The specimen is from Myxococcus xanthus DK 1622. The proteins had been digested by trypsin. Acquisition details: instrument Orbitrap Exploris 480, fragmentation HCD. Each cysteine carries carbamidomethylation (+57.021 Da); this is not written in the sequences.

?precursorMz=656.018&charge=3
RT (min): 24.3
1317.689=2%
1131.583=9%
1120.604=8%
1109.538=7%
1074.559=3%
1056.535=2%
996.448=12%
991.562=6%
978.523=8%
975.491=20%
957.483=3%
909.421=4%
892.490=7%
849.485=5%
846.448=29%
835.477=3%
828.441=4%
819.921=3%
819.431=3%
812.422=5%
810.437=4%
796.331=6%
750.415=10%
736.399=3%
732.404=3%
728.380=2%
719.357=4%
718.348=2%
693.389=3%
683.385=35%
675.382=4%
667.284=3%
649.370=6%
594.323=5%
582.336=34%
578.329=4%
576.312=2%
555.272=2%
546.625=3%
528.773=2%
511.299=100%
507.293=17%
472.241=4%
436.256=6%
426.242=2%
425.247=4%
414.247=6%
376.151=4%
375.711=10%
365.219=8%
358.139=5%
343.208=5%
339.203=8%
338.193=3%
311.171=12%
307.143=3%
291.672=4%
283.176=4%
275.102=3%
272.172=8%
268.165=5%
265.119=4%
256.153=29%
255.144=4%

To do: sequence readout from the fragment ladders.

Charge 3+ and m/z 656.018 put the neutral mass of the precursor at 1965.032 Da.

y series (read from the C-terminus; start 19.018, water plus a proton):
y2 272.172: +253.154 = perhaps P + R (order unknown)
y3 343.208: +71.036 = A
y4 414.247: +71.039 = A
y5 511.299: +97.052 = P
y6 582.336: +71.037 = A
y7 683.385: +101.049 = T
y8 846.448: +163.063 = Y
y9 975.491: +129.043 = E
y10 1074.559: +99.068 = V
y11 1131.583: +57.024 = G
y13 1317.689: +186.106 = perhaps S + V (order unknown)
MH+ exceeds the last y ion by 648.35, corresponding to a gap, left open

In the b series, reading runs from the N-terminus and begins at a proton (1.007):
b(n) 311.171: +310.164 = a gap, left open
b(n) 507.293: +196.122 = perhaps P + V (order unknown)
b(n) 578.329: +71.036 = A
b(n) 649.370: +71.041 = A
b(n) 736.399: +87.029 = S
b(n) 892.490: +156.091 = perhaps R, or G + V (order unknown)
b(n) 991.562: +99.072 = V
b(n) 1120.604: +129.042 = E

b 736.399 plus y 1131.583 differs from the neutral mass plus two protons by 99.06 = V

Together the steps give [310.164 Da][196.122 Da]AASVGVEYTAPAA[253.154 Da], with each open stretch written as its mass.

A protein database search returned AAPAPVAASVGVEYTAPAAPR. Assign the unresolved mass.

310.164 = AAPA (calculated 310.164)
196.122 = PV (calculated 196.121)
253.154 = PR (calculated 253.154)
Peptide mass: 1965.032 Da (calculated).

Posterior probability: 0.99
Matched peaks:
y5 511.299
y7 683.385
y6 582.336
y5++ 256.153
y8 846.448
y9 975.491
b6 507.293
b4 311.171
y11 1131.583
b13 1120.604
PAPV internal 365.219
y2 272.172
APVA internal 339.203
b11 892.490
b12 991.562
PAPVA internal 436.256
y4 414.247
b8 649.370
APV internal 268.165
y3 343.208
a4 283.176
y6++ 291.672
YT internal 265.119
b7 578.329
y17++ 828.441
y2-NH3 255.144
b9 736.399
y10 1074.559
y9-H2O 957.483
y17-H2O++ 819.431
y13 1317.689
y10-H2O++ 528.773
y18+++ 576.312